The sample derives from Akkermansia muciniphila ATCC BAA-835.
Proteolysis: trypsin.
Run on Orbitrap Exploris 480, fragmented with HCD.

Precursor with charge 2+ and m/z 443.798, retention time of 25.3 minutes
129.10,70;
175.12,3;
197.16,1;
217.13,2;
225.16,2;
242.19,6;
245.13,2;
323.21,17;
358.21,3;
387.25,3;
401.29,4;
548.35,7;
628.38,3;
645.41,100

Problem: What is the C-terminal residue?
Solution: Arginine (R).

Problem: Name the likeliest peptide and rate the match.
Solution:
* LKPFLLR (confidence 99%)

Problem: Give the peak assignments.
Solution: 645.41 y5; 323.21 y5^2; 548.35 y4; 242.19 b2; 401.29 y3; 628.38 y5-17; 387.25 y6^2; 175.12 y1; 358.21 int. PFL; 245.13 int. PF; 217.13 int. PF-28; 225.16 b2-17